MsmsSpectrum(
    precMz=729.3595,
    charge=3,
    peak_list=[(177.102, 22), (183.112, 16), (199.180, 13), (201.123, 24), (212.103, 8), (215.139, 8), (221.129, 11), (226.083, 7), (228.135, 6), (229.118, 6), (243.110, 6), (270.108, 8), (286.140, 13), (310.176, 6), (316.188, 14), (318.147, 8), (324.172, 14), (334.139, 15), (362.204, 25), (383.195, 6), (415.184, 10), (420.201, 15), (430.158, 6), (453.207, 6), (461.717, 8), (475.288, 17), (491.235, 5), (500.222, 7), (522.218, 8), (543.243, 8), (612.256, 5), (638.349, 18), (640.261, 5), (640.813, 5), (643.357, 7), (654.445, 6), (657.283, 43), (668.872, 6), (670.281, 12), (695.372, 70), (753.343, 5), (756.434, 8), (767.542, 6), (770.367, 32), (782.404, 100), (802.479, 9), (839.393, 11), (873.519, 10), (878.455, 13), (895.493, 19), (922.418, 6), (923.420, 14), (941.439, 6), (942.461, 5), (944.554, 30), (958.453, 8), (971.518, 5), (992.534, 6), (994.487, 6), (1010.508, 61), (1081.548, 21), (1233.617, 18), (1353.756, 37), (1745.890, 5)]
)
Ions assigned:
ion	m/z
internal IS-18	183.112
internal IS	201.123
internal NI	228.135
internal DL	229.118
internal QN	243.110
b2	286.140
internal FAD	334.139
y3	362.204
y7-17^2+	383.195
b3	415.184
y4	475.288
b4	543.243
y5	638.349
b5-17	640.261
b5	657.283
y6	695.372
b6-17	753.343
b6	770.367
y7	782.404
b7-18	839.393
y8-17	878.455
y8	895.493
y17-17^2+	942.461
b8	958.453
y9	1010.508
y10	1081.548
Proposed peptides:
1) [Carbamidomethyl]-LDEQNISTFADLSGYINTK	35%
2) LD[Carbamidomethyl]EQNISTFADLSGYINTK	30%
3) LDE[Carbamidomethyl]QNISTFADLSGYINTK	10%
4) anything else	25%
The fragments leave the site open.
Precursor neutral mass: 2185.057 Da

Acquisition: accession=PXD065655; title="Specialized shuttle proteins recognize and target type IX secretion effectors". Sampled organism(s): Flavobacterium johnsoniae. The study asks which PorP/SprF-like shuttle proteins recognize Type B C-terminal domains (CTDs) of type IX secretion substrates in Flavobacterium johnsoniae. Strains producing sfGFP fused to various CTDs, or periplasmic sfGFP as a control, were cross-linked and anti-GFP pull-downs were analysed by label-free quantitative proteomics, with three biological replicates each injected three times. The sample: strain: CJ1827 (streptomycin-resistant derivative of ATCC 17061); material: cell lysate; medium: Casitone Yeast Extract (CYE); extract: anti-GFP co-immunoprecipitation after DSSO cross-linking. enzyme=trypsin. Instrument | Q Exactive Plus. Where isotope peaks gave a fragment's charge, it was converted to its singly charged m/z.